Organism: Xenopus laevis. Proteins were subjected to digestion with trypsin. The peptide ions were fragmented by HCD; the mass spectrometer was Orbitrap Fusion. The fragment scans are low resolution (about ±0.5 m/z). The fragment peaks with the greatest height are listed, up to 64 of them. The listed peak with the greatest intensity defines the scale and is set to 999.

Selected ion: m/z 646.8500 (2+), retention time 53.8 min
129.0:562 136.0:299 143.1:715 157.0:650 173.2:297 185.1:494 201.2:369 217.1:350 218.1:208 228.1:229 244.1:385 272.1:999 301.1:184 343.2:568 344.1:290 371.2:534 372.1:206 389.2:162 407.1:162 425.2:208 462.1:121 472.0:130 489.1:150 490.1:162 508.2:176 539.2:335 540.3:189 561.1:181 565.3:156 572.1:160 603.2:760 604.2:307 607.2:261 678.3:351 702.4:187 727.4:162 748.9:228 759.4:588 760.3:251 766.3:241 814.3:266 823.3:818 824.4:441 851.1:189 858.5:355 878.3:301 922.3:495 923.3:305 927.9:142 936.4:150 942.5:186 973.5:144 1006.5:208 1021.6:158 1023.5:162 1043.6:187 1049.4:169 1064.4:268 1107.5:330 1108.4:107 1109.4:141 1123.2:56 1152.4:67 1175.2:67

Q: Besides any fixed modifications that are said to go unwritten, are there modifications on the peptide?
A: Yes, this peptide carries oxidation on M10.

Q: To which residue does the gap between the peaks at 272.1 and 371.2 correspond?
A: Delta = 99.1; match: valine (V) (residue mass 99.1).

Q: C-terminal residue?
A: Lysine, i.e. K.

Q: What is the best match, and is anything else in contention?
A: AAEVVGYPVM[Oxidation]IK (prob. 0.99)

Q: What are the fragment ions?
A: y1-H2O (129.0), immonium Y (136.0), b2 (143.1), a3 (244.1), b3 (272.1), b4 (371.2), y3-H2O (389.2), y3 (407.1), y4-NH3 (489.1), y5 (603.2), y5+i (604.2), y6 (766.3), y7 (823.3), y7+i (824.4), y8 (922.3), y8+i (923.3), y9 (1021.6)

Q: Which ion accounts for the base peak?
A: m/z 272.1, ion b3, the first 3 residues (AAE), charge 1+.

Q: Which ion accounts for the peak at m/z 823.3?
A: It is y7 at m/z 823.3: the last 7 residues (GYPVMIK), charge 1+.

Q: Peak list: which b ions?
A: b2, b3 and b4.

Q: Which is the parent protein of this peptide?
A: acetyl-CoA carboxylase (acaca.S, A0A1L8H7I7), residues 300 to 311; the same sequence is also encoded elsewhere (other genes: 2).